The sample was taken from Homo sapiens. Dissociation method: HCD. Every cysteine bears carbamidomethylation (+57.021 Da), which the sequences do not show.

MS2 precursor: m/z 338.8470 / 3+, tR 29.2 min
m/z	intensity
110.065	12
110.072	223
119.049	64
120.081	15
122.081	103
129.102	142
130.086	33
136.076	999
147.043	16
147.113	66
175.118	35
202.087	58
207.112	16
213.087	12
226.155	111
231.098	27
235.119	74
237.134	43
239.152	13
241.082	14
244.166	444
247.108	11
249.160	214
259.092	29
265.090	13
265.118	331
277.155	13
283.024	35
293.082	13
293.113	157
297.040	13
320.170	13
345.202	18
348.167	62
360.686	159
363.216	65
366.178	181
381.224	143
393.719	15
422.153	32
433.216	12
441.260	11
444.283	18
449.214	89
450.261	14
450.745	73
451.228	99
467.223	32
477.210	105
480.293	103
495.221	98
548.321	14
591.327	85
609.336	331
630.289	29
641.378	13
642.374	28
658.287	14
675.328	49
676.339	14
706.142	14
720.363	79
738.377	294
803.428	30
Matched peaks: Imm-H 110.072 | y1-H2O 129.102 | y1-NH3 130.086 | Imm-Y 136.076 | y1 147.113 | y2-H2O 226.155 | int EE-CO 231.098 | int HP 235.119 | int VH 237.134 | int EE-H2O 241.082 | y2 244.166 | a2 249.160 | int EE 259.092 | int YE-CO 265.118 | b2 277.155 | int YE 293.113 | int EVH-H2O 348.167 | y6-H2O++ 360.686 | y3-H2O 363.216 | int EVH 366.178 | y3 381.224 | int YEE 422.153 | y7++ 451.228 | y4 480.293 | int EEVH 495.221 | y5-H2O 591.327 | y5 609.336 | y6-H2O 720.363 | y6 738.377
Best match: LYEEVHPK (0.99)
Molecular formula: C47H71N11O14 | Monoisotopic mass: 1013.5182 Da | Cleavages seen: 7 of 7 | From protein: Twinfilin-1 (TWF1, Q12792) | Protein positions: 308-315 | Protein's organism: Homo sapiens | Observed mass: 1013.519 Da | Order not fixed by the main ion series: none